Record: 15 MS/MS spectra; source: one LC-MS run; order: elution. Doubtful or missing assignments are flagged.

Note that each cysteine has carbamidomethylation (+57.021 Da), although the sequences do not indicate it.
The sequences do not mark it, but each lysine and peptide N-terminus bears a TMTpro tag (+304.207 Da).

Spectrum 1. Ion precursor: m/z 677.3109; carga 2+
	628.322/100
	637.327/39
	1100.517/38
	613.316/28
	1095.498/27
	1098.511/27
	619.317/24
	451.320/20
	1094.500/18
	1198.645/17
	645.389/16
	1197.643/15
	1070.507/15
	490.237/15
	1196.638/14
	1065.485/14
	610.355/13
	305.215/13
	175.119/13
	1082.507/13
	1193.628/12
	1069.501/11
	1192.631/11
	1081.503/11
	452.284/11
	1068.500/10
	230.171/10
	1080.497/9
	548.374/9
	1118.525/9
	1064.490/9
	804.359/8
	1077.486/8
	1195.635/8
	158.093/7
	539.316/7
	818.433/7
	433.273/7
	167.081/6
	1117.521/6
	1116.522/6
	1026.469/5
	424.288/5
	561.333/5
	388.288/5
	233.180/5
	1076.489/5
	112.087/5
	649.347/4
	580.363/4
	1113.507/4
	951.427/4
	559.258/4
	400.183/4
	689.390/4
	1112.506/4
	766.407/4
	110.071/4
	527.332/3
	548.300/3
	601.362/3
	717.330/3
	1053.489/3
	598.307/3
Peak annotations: 175.119 is y(1) +R, 490.237 is y(6), 452.284 is b(1) +F, 539.316 is b(2) +S, 610.355 is b(3) +A, 158.093 is y(1)-NH3, 559.258 is y(7)-H3PO4, 717.330 is y(9)-H3PO4, 804.359 is y(10)-H3PO4, 766.407 is b(5)-H3PO4, 424.288 is a(1), 628.322 is parent-H3PO4²⁺, 112.087 is imm. R-NH3, 305.215 is intact tag
Assignment: FSASS(ph)GGGGSR (prob. 0.90); FSAS(ph)SGGGGSR (prob. 0.10)

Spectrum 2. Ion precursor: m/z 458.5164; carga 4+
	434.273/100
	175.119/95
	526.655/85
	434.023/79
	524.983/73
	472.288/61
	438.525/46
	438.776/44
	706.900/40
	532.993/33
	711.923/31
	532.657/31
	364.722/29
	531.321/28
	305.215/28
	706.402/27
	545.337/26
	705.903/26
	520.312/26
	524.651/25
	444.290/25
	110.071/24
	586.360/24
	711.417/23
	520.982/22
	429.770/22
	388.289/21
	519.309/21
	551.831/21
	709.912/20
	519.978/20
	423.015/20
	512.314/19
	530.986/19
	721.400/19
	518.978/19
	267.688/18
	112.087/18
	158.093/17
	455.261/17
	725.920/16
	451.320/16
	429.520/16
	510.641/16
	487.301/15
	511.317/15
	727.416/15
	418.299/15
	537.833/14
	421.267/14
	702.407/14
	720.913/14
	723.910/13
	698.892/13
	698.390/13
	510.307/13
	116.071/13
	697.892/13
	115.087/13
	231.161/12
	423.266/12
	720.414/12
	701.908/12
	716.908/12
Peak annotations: 175.119 is y(1) +R, 472.288 is y(4) +PTV, 231.161 is b(1)²⁺ +R, 158.093 is y(1)-NH3, 455.261 is y(4)-NH3, 444.290 is y(5)-NH3²⁺, 537.833 is y(7)-H3PO4²⁺, 586.360 is y(8)-H3PO4²⁺, 545.337 is b(2)-NH3, 364.722 is b(4)-H3PO4²⁺, 434.023 is parent-H3PO4⁴⁺, 112.087 is imm. R-NH3, 305.215 is intact tag, 434.273 is parent-H3PO4⁴⁺ 13C
Assignment: RTPS(ph)TKPTVR (prob. 0.85); RTPST(ph)KPTVR (prob. 0.10)

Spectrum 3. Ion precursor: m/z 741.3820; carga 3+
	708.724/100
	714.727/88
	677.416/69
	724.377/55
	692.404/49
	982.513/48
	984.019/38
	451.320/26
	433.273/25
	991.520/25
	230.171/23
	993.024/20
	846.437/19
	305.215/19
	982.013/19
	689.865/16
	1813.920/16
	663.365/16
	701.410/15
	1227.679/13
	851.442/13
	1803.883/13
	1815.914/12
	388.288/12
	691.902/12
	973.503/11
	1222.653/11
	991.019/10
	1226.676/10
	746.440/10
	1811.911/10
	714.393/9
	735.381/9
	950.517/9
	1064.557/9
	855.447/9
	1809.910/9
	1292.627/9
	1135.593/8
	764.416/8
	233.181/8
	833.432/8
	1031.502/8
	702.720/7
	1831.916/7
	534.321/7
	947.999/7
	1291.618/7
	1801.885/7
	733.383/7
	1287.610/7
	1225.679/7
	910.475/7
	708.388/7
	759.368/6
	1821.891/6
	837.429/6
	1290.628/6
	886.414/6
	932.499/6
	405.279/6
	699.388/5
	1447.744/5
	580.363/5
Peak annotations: 451.320 is y(1) +K, 580.363 is y(2) +E, 677.416 is y(3) +P, 433.273 is b(1) +Q, 534.321 is b(2) +T, 663.365 is b(3) +E, 764.416 is b(4) +T, 851.442 is b(5) +S, 950.517 is b(6) +V, 1064.557 is b(7) +N, 1135.593 is b(8) +A, 689.865 is b(10)²⁺ +SR, 886.414 is b(13)²⁺ +S(ph)PE, 746.440 is y(4)-H3PO4, 982.513 is y(5)-H2O, 833.432 is b(5)-H2O, 932.499 is b(6)-H2O, 1447.744 is b(11)-H3PO4, 724.377 is b(11)-H3PO4²⁺, 837.429 is b(13)-H3PO4²⁺, 405.279 is a(1), 708.724 is parent-H3PO4³⁺, 735.381 is parent-H2O³⁺, 305.215 is intact tag
Assignment: QTETSVNASRS(ph)PEK (prob. 0.99)

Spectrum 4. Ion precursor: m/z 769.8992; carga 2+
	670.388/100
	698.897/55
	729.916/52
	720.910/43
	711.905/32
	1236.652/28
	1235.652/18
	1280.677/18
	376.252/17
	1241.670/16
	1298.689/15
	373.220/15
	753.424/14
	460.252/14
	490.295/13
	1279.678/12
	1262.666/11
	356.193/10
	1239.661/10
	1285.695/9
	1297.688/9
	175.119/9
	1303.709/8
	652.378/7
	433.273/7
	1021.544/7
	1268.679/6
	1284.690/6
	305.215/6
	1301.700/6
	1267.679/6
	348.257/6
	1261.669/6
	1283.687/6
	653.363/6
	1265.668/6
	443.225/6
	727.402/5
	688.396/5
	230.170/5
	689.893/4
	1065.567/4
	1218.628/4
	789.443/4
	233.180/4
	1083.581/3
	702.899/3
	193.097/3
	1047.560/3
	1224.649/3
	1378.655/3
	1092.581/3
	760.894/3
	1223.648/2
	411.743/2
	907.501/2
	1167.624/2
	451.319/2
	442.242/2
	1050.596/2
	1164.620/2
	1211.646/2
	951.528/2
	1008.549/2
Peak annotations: 175.119 is y(1) +R, 373.220 is y(3) +PT, 460.252 is y(4) +S, 670.388 is y(6) +PL, 376.252 is b(1) +A, 433.273 is b(2) +G, 490.295 is b(3) +G, 688.396 is b(5) +PT, 356.193 is y(3)-NH3, 442.242 is y(4)-H2O, 443.225 is y(4)-NH3, 652.378 is y(6)-H2O, 653.363 is y(6)-NH3, 753.424 is y(7)-H3PO4, 951.528 is y(9)-H3PO4, 1008.549 is y(10)-H3PO4, 1065.567 is y(11)-H3PO4, 348.257 is a(1), 720.910 is parent-H3PO4²⁺, 760.894 is parent-H2O²⁺, 305.215 is intact tag
Assignment: AGGPTT(ph)PLSPTR (prob. 0.99)

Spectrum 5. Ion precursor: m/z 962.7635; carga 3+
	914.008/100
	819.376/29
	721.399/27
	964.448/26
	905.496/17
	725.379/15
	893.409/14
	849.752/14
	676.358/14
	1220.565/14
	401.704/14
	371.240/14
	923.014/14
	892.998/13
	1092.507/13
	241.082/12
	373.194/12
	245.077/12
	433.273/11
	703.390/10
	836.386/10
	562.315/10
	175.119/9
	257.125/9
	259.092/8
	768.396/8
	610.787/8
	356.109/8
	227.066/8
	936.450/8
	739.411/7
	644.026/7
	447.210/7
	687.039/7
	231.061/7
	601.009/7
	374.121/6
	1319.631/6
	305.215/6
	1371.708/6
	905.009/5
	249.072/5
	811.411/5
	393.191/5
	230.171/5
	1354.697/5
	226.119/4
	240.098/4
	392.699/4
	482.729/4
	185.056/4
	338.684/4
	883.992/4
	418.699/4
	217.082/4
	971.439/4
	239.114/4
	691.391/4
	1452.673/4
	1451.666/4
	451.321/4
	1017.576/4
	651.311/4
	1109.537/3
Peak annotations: 175.119 is y(1) +R, 371.240 is y(3) +PV, 819.376 is y(7), 433.273 is b(1) +Q, 562.315 is b(2) +E, 676.358 is b(3) +N, 836.386 is b(4) +C, 893.409 is b(5) +G, 964.448 is b(6) +A, 1092.507 is b(7) +Q, 1220.565 is b(8) +Q, 1319.631 is b(9) +V, 721.399 is y(7)-H3PO4, 936.450 is a(6), 226.119 is int. PAG, 257.125 is int. GAQ, 305.215 is intact tag
Assignment: QENCGAQQVPAGPGTST(ph)PPSS(ph)PVR (prob. 0.60); QENCGAQQVPAGPGTS(ph)TPPSS(ph)PVR (prob. 0.15); QENCGAQQVPAGPGT(ph)STPPSS(ph)PVR (prob. 0.10); QENCGAQQVPAGPGTST(ph)PPS(ph)SPVR (prob. 0.05)

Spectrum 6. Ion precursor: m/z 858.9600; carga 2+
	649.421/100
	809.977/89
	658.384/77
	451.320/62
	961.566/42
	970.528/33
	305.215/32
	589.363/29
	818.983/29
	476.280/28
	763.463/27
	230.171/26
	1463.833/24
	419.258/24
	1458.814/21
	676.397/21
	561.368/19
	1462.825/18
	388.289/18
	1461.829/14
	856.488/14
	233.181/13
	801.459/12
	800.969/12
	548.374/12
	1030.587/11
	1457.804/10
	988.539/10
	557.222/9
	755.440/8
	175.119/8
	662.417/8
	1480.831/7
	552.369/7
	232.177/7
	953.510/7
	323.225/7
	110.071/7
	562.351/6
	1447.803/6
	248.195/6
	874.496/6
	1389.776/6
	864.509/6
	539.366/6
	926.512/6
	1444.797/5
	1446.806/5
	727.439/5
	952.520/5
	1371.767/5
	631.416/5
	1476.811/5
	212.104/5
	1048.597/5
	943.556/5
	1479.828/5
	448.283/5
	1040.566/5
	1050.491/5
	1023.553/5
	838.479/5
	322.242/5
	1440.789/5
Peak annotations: 451.320 is y(1) +K, 552.369 is y(2) +T, 649.421 is y(3) +P, 763.463 is y(4) +N, 864.509 is y(5) +T, 961.566 is y(6) +P, 419.258 is b(1) +N, 476.280 is b(2) +G, 589.363 is b(3) +I, 631.416 is y(3)-H2O, 943.556 is y(6)-H2O, 1030.587 is y(7)-H3PO4, 658.384 is b(4)-H3PO4, 755.440 is b(5)-H3PO4, 856.488 is b(6)-H3PO4, 970.528 is b(7)-H3PO4, 1050.491 is b(7)-H2O, 448.283 is a(2), 561.368 is a(3), 809.977 is parent-H3PO4²⁺, 212.104 is int. NP, 305.215 is intact tag
Assignment: NGIS(ph)PTNPTK (prob. 0.99)

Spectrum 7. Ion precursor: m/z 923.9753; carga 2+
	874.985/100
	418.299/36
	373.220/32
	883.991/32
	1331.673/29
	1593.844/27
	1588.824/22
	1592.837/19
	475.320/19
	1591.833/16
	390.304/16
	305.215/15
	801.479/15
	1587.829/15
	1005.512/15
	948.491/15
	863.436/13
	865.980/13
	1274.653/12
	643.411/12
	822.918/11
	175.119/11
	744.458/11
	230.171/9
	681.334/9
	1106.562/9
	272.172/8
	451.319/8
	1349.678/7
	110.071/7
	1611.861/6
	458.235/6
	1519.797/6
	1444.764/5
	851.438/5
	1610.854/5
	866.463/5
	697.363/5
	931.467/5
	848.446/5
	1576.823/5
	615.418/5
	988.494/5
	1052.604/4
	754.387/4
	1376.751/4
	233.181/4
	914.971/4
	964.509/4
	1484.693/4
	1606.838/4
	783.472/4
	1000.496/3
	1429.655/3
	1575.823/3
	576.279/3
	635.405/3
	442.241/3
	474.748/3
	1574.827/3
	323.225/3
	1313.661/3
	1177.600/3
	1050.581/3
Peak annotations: 175.119 is y(1) +R, 373.220 is y(3) +PT, 1429.655 is y(15), 418.299 is b(1) +L, 475.320 is b(2) +G, 643.411 is b(4) +PA, 744.458 is b(5) +T, 801.479 is b(6) +G, 1052.604 is b(9) +PPG, 442.241 is y(4)-H3PO4, 697.363 is y(7)-H3PO4, 754.387 is y(8)-H3PO4, 851.438 is y(9)-H3PO4, 948.491 is y(10)-H3PO4, 474.748 is y(10)-H3PO4²⁺, 1005.512 is y(11)-H3PO4, 1106.562 is y(12)-H3PO4, 1177.600 is y(13)-H3PO4, 1274.653 is y(14)-H3PO4, 1331.673 is y(15)-H3PO4, 783.472 is b(6)-H2O, 1376.751 is b(13)-H3PO4, 390.304 is a(1), 615.418 is a(4), 874.985 is parent-H3PO4²⁺, 914.971 is parent-H2O²⁺, 305.215 is intact tag
Assignment: LGPATGPPGPSAS(ph)PTR (prob. 0.95)

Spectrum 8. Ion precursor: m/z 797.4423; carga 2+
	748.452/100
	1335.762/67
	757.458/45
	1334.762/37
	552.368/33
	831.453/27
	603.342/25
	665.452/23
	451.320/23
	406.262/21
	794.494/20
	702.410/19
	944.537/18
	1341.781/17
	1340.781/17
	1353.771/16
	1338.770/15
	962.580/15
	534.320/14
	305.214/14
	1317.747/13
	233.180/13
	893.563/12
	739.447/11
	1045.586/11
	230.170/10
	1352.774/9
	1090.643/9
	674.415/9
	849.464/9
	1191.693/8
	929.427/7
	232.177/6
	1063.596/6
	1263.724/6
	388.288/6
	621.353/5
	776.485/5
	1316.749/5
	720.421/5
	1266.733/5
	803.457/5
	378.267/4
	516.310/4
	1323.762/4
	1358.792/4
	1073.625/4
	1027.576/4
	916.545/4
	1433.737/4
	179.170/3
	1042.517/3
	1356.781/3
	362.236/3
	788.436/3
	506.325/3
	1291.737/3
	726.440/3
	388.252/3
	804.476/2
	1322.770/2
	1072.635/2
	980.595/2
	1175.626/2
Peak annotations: 451.320 is y(1) +K, 552.368 is y(2) +T, 665.452 is y(3) +I, 794.494 is y(4) +E, 893.563 is y(5) +V, 406.262 is b(1) +T, 534.320 is b(2) +Q, 929.427 is b(5) +S(ph)VE, 1042.517 is b(6) +I, 776.485 is y(4)-H2O, 962.580 is y(6)-H3PO4, 1090.643 is y(7)-H3PO4, 516.310 is b(2)-H2O, 603.342 is b(3)-H3PO4, 702.410 is b(4)-H3PO4, 831.453 is b(5)-H3PO4, 944.537 is b(6)-H3PO4, 1045.586 is b(7)-H3PO4, 378.267 is a(1), 506.325 is a(2), 748.452 is parent-H3PO4²⁺, 788.436 is parent-H2O²⁺, 305.214 is intact tag
Assignment: TQS(ph)VEITK (prob. 0.99)

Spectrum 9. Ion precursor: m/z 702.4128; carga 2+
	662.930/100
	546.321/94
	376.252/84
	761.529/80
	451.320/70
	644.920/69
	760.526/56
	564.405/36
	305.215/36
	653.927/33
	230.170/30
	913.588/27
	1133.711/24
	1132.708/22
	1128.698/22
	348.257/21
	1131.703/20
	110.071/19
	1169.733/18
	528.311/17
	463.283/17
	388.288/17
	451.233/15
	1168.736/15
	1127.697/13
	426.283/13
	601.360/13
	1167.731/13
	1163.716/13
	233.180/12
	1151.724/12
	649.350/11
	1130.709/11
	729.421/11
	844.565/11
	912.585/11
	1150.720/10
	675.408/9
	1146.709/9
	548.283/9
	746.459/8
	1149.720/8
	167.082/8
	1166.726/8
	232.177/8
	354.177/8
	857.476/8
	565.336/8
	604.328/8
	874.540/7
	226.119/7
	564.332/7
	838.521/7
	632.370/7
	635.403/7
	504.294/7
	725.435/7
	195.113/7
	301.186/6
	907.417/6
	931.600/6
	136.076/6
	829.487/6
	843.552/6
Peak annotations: 451.320 is y(1) +K, 564.405 is y(2) +L, 760.526 is y(4) +PV, 376.252 is b(1) +A, 463.283 is b(2) +S, 546.321 is b(3)-H3PO4, 348.257 is a(1), 305.215 is intact tag
Assignment: AST(ph)PVLK (prob. 0.98)

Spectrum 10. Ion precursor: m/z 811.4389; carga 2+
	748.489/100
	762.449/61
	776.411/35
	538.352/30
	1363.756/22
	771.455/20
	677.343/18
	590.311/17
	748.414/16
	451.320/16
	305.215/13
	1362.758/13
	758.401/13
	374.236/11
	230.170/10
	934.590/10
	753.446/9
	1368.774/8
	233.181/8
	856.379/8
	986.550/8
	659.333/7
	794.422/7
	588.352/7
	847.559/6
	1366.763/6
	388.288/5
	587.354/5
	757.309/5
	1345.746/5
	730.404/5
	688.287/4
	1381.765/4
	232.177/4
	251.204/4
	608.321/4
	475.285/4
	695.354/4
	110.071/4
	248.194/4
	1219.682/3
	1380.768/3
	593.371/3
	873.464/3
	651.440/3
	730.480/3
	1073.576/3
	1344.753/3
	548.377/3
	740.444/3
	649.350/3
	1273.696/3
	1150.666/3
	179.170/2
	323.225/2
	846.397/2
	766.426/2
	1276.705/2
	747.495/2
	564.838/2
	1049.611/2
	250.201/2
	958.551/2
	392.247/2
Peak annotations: 451.320 is y(1) +K, 538.352 is y(2) +S, 651.440 is y(3) +I, 748.489 is y(4) +P, 847.559 is y(5) +V, 934.590 is y(6) +S, 1049.611 is y(7) +D, 1150.666 is y(8) +T, 688.287 is b(3) +S(ph)TD, 730.480 is y(4)-H2O, 475.285 is b(2)-H3PO4, 590.311 is b(3)-H3PO4, 677.343 is b(4)-H3PO4, 757.309 is b(4)-H2O, 776.411 is b(5)-H3PO4, 856.379 is b(5)-H2O, 873.464 is b(6)-H3PO4, 986.550 is b(7)-H3PO4, 1073.576 is b(8)-H3PO4, 762.449 is parent-H3PO4²⁺, 305.215 is intact tag
Assignment: S(ph)TDSVPISK (prob. 0.75); ST(ph)DSVPISK (prob. 0.25)

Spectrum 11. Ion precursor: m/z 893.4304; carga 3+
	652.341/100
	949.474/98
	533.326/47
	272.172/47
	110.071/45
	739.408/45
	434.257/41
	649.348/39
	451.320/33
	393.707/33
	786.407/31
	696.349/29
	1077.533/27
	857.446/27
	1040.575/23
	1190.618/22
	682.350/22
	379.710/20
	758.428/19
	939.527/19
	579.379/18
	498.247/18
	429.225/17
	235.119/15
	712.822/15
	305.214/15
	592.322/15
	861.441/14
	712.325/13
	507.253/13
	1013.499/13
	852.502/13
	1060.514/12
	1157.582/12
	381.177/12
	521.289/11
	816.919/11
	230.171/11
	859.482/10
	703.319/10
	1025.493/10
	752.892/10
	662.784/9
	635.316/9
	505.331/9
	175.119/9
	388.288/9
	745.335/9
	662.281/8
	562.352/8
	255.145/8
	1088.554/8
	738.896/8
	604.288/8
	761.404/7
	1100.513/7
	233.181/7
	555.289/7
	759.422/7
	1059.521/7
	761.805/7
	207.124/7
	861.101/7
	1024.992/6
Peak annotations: 451.320 is y(1) +K, 579.379 is y(2) +Q, 739.408 is y(3) +C, 852.502 is y(4) +L, 939.527 is y(5) +S, 1040.575 is y(6) +T, 521.289 is b(2) +SE, 592.322 is b(3) +A, 649.348 is b(4) +G, 786.407 is b(5) +H, 393.707 is b(5)²⁺, 857.446 is b(6) +A, 429.225 is b(6)²⁺, 662.281 is b(10)²⁺, 562.352 is y(2)-NH3, 1013.499 is b(8)-H3PO4, 507.253 is b(8)-H3PO4²⁺, 110.071 is imm. H, 305.214 is intact tag, 662.784 is b(10)²⁺ 13C
Assignment: SEAGHASS(ph)PDSEVTSLCQK (prob. 0.75); SEAGHAS(ph)SPDSEVTSLCQK (prob. 0.20)

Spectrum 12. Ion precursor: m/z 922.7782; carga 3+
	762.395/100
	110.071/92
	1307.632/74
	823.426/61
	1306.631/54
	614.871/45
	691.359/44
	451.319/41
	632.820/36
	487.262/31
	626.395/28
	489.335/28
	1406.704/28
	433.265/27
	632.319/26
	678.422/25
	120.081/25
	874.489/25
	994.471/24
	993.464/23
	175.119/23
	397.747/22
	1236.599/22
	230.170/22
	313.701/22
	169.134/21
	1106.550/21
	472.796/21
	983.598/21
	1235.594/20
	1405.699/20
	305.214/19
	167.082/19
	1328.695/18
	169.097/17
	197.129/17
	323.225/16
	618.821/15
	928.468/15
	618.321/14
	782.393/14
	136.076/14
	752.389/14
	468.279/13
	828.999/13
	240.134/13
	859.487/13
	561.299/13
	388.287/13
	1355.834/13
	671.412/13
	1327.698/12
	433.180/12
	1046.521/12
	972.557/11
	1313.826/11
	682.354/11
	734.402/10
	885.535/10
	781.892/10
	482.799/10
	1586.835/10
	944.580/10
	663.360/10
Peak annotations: 175.119 is y(1) +R, 561.299 is y(5), 993.464 is y(9), 1106.550 is y(10) +L, 1235.594 is y(11) +E, 1306.631 is y(12) +A, 1405.699 is y(13) +V, 691.359 is b(4), 762.395 is b(5) +A, 928.468 is b(7)-H3PO4, 632.319 is b(10)-H3PO4²⁺, 781.892 is b(13)-H3PO4²⁺, 663.360 is a(4), 734.402 is a(5), 240.134 is int. AAP, 110.071 is imm. H, 305.214 is intact tag, 632.820 is b(10)-H3PO4²⁺ 13C, 782.393 is b(13)-H3PO4²⁺ 13C, 994.471 is y(9) 13C, 1236.599 is y(11) 13C, 1307.632 is y(12) 13C, 1406.704 is y(13) 13C
Assignment: EEGAAPS(ph)PTHVAELATMEVESAR (prob. 0.75); EEGAAPSPT(ph)HVAELATMEVESAR (prob. 0.10)

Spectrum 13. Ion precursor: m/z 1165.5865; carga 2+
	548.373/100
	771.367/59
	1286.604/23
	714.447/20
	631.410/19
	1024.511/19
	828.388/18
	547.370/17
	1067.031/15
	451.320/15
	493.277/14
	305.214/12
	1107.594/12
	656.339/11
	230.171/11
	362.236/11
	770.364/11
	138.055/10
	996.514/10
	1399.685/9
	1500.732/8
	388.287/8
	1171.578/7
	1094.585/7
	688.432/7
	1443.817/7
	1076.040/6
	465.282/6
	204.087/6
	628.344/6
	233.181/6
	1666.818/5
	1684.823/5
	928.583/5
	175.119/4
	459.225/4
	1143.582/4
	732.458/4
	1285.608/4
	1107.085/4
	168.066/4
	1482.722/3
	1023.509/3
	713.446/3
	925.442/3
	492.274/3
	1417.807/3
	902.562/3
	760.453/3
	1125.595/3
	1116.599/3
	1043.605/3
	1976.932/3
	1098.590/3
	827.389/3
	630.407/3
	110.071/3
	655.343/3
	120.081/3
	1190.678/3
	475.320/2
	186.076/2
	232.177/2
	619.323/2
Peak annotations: 451.320 is y(1) +K, 548.373 is y(2) +P, 362.236 is b(1) +G, 493.277 is b(2) +M, 656.339 is b(3) +Y, 771.367 is b(4) +D, 828.388 is b(5) +G, 925.442 is b(6) +P, 1024.511 is b(7) +V, 1171.578 is b(8) +F, 1286.604 is b(9) +D, 1399.685 is b(10) +L, 1500.732 is b(11) +T, 631.410 is y(3)-H3PO4, 732.458 is y(4)-H3PO4, 1482.722 is b(11)-H2O, 1684.823 is b(13)-H3PO4, 465.282 is a(2), 628.344 is a(3), 996.514 is a(7), 1143.582 is a(8), 1116.599 is parent-H3PO4²⁺, 459.225 is int. PVFD, 120.081 is imm. F, 305.214 is intact tag
Assignment: GMYDGPVFDLTTT(ph)PK (prob. 0.98)

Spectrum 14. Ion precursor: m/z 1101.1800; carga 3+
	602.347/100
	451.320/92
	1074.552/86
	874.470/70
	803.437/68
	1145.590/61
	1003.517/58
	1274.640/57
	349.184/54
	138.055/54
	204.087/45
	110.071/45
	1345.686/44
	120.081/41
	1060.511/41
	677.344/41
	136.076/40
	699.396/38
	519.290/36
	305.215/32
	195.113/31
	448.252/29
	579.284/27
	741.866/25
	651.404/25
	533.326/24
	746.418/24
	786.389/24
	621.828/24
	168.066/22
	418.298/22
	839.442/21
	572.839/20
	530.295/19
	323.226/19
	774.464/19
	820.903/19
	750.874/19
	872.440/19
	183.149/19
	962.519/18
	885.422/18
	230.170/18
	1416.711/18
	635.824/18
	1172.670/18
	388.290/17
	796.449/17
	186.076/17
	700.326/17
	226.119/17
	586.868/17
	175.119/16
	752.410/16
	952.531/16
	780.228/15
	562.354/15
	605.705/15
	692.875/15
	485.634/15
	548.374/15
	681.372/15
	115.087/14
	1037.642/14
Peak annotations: 175.119 is y(1) +R, 349.184 is y(3) +SS, 448.252 is y(4) +V, 519.290 is y(5) +A, 746.418 is y(7) +NL, 803.437 is y(8) +G, 874.470 is y(9) +A, 1003.517 is y(10) +E, 1074.552 is y(11) +A, 1145.590 is y(12) +A, 1274.640 is y(13) +E, 1345.686 is y(14) +A, 1416.711 is y(15) +A, 418.298 is b(1) +L, 533.326 is b(2) +D, 700.326 is b(3) +S(ph), 602.347 is b(3)-H3PO4, 699.396 is b(4)-H3PO4, 796.449 is b(5)-H3PO4, 1060.511 is b(7)-H3PO4, 195.113 is int. PP, 305.215 is intact tag
Assignment: LDS(ph)PPPS(ph)PITEASEAAEAAEAGNLAVSSR (prob. 0.99)

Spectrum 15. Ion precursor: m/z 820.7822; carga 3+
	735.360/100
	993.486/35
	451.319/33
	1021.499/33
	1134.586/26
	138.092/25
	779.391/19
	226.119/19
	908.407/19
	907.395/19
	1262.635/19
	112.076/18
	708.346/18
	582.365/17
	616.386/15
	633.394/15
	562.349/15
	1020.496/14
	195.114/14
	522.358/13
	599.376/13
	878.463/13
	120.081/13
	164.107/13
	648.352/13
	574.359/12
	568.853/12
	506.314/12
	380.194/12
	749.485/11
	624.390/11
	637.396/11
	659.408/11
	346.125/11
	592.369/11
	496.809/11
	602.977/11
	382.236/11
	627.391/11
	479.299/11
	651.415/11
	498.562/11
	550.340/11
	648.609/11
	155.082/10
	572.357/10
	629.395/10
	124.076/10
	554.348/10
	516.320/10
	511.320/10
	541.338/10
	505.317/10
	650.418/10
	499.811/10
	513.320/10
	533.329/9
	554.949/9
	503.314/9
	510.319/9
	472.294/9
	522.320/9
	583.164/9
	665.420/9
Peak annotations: 451.319 is y(1) +K, 522.358 is y(2) +A, 650.418 is y(3) +Q, 749.485 is y(4) +V, 505.317 is y(6)²⁺ +FL, 533.329 is b(2) +EV, 648.352 is b(3) +D, 779.391 is b(4) +M, 878.463 is b(5) +V, 993.486 is b(6) +D, 633.394 is y(3)-NH3, 496.809 is y(6)-NH3²⁺, 346.125 is int. TED, 120.081 is imm. F
Assignment: EVDMVDITEDFLVQAK (prob. 0.99)

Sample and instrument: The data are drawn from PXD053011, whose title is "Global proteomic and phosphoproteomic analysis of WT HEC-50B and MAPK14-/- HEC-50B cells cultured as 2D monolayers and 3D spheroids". Species of origin: Homo sapiens. Recorded for this sample: strain: HEC-50B; material: cells; time: 12 days culture; extract: phosphopeptides (Fe-NTA enrichment); mixed conditions: wild type and MAPK14 knockout, 2D monolayer and 3D spheroid; fraction: 3. Peptides were produced with trypsin as the protease. Which instrument and fragmentation? Orbitrap Exploris 480 and HCD.